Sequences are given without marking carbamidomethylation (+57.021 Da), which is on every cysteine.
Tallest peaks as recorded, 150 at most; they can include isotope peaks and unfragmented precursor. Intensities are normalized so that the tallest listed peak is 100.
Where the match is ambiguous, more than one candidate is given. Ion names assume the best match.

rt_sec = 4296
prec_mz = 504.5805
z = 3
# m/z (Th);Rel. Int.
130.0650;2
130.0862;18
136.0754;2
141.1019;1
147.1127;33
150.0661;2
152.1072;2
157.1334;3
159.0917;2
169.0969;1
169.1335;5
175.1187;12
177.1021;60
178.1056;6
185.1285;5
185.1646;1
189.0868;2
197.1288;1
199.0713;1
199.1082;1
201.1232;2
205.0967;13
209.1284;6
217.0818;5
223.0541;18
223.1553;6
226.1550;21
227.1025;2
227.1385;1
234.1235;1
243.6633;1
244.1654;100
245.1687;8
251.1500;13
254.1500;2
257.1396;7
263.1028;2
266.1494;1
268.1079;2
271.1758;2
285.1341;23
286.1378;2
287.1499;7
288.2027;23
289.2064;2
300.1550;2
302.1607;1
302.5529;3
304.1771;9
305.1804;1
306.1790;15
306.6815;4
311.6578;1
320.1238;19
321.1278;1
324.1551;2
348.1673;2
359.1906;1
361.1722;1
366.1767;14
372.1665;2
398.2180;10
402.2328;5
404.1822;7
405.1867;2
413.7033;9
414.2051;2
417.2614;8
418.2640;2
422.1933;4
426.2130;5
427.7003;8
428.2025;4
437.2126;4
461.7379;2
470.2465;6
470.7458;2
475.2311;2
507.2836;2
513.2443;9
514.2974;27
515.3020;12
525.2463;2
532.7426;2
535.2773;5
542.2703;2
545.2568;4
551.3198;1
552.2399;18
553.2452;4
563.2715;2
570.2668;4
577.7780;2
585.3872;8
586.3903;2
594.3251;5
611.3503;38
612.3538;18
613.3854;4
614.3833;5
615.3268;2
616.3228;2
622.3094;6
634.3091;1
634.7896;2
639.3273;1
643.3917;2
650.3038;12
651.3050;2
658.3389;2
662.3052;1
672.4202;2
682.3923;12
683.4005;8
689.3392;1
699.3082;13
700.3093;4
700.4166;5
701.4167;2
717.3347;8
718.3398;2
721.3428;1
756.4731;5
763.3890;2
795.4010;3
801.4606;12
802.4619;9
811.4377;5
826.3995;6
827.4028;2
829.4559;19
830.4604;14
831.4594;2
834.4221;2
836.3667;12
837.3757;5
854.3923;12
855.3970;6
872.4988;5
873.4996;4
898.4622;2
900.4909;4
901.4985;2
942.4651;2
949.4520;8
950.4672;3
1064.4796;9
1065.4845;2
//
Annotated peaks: 147.1127 [y1] | 244.1654 [y2] | 359.1906 [y3] | 545.2568 [y5] | 658.3389 [y6] | 795.4010 [y7] | 942.4651 [y8] | 205.0967 [b2] | 320.1238 [b3] | 570.2668 [b5] | 717.3347 [b6] | 854.3923 [b7] | 427.7003 [b7++] | 634.7896 [b11++] | 130.0862 [y1-NH3] | 226.1550 [y2-H2O] | 227.1385 [y2-NH3] | 177.1021 [a2] | 542.2703 [a5] | 689.3392 [a6] | 826.3995 [a7] | 300.1550 [internal LAD] | 366.1767 [internal DLH] | 398.2180 [internal LHF] | 422.1933 [internal HFH] | 437.2126 [internal HLAD] | 513.2443 [internal FDLH] | 535.2773 [internal LHFH] | 178.1056 [a2 iso1] | 245.1687 [y2 iso1] | 321.1278 [b3 iso1] | 428.2025 [b7++ iso1] | 718.3398 [b6 iso1] | 827.4028 [a7 iso1] | 855.3970 [b7 iso1]
Possible identities:
- GFDLHFHLADDPK [99%]
Explained intensity: 39%; Bond coverage: 9 of 12; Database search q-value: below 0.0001; Protein match: Dolichyl-diphosphooligosaccharide--protein glycosyltransferase 48 kDa subunit (KK1_012335, A0A151TG75); Species: Cajanus cajan; Observed mass: 1510.720 Da

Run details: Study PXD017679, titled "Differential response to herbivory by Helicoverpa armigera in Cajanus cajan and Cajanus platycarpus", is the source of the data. Species: Cajanus cajan. Conditions of this sample: material: leaf. The protein sample was treated with trypsin for digestion. Measured on Q Exactive HF.